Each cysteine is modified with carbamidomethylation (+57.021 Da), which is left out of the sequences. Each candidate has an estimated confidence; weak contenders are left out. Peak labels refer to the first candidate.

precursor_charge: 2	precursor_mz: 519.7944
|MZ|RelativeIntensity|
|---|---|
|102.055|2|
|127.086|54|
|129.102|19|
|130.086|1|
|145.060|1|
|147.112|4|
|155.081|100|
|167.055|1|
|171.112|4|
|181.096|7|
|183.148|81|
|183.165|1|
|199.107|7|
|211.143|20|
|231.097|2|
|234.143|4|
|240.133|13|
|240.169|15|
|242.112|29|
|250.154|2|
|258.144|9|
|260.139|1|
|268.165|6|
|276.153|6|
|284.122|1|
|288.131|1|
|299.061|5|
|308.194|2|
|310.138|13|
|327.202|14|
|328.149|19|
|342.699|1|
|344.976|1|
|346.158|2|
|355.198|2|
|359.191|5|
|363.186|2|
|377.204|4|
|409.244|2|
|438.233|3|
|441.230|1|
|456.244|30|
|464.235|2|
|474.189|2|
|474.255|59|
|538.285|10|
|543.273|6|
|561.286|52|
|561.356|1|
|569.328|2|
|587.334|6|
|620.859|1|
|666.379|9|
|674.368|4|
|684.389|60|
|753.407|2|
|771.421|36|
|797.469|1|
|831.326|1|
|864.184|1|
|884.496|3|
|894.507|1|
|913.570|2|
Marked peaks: 147.112: y1, 276.153: y2, 377.204: y3, 474.255: y4, 587.334: y5, 684.389: y6, 342.699: y6++, 797.469: y7, 145.060: b2, 242.112: b3, 355.198: b4, 129.102: y1-H2O, 130.086: y1-NH3, 258.144: y2-H2O, 359.191: y3-H2O, 456.244: y4-H2O, 569.328: y5-H2O, 666.379: y6-H2O, 327.202: a4, 268.165: int. GPI, 308.194: int. PIP, 310.138: int. PTE-H2O, 328.149: int. PTE, 409.244: int. PLPT, 441.230: int. LPTE, 538.285: int. PLPTE, 102.055: Imm-E
Call: SGPIPLPTEK, confident, 99%
Modified residues: none
Molecular formula: C47H79N11O15
Share of listed intensity explained: 42%
Bonds covered: 8 of 9
Protein: Small ribosomal subunit protein uS10 (rpsJ, P21471)
Position in protein: 37-46
Termini: one end was not made by the enzyme
Stretches of unproven order: S1-G2

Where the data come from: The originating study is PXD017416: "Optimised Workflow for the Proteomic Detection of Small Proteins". The biological source of the sample is Bacillus subtilis subsp. subtilis str. 168. Experimental condition: strain: 168 trp+; material: cells (intracellular proteins); extract: Lys-C digest; method: Q Exactive, HCD. Spectra were acquired by HCD fragmentation.